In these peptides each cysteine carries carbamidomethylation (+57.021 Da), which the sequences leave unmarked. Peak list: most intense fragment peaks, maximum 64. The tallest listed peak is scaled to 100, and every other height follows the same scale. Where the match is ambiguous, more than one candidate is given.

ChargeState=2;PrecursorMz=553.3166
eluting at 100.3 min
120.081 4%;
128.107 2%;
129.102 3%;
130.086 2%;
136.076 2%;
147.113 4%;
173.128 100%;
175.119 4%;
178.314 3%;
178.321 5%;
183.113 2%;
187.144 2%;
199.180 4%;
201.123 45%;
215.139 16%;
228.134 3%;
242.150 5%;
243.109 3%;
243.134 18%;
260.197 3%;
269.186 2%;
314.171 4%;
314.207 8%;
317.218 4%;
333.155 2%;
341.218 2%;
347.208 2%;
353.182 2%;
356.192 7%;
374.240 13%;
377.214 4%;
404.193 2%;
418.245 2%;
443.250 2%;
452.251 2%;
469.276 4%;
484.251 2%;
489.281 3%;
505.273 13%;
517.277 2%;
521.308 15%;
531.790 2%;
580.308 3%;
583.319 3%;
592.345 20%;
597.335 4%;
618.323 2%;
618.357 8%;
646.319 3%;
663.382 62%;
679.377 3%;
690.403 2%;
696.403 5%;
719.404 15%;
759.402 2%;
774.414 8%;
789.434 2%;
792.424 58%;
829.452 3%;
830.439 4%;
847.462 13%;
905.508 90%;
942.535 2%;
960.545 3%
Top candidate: SILEAAFGGIK
Confidence: high, 99%
Next best: -
Precursor error: +0.7 ppm
Cleavages seen: 9 of 10
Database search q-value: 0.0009
Measured neutral mass: 1104.619 Da
Annotation:
120.081 4% = imm F;
128.107 2% = none;
129.102 3% = y1-H2O+;
130.086 2% = y1-NH3+;
136.076 2% = none;
147.113 4% = y1+;
173.128 100% = a2+;
175.119 4% = none;
178.314 3% = none;
178.321 5% = none;
183.113 2% = b2-H2O+;
187.144 2% = none;
199.180 4% = none;
201.123 45% = b2+;
215.139 16% = int. LE-CO;
228.134 3% = int. GGI;
242.150 5% = none;
243.109 3% = none;
243.134 18% = int. LE;
260.197 3% = y2+;
269.186 2% = none;
314.171 4% = int. LEA;
314.207 8% = b3+;
317.218 4% = y3+;
333.155 2% = int. AFGG;
341.218 2% = none;
347.208 2% = none;
353.182 2% = none;
356.192 7% = none;
374.240 13% = y4+;
377.214 4% = none;
404.193 2% = none;
418.245 2% = none;
443.250 2% = b4+;
452.251 2% = none;
469.276 4% = none;
484.251 2% = none;
489.281 3% = none;
505.273 13% = none;
517.277 2% = none;
521.308 15% = y5+;
531.790 2% = none;
580.308 3% = none;
583.319 3% = none;
592.345 20% = y6+;
597.335 4% = none;
618.323 2% = none;
618.357 8% = none;
646.319 3% = none;
663.382 62% = y7+;
679.377 3% = none;
690.403 2% = none;
696.403 5% = none;
719.404 15% = none;
759.402 2% = none;
774.414 8% = y8-H2O+;
789.434 2% = none;
792.424 58% = y8+;
829.452 3% = none;
830.439 4% = none;
847.462 13% = none;
905.508 90% = y9+;
942.535 2% = none;
960.545 3% = none

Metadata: The sample: organism: Homo sapiens; method: Orbitrap Fusion Lumos, trypsin digest, EThcD. The digest was prepared with trypsin. Ion dissociation was performed by HCD.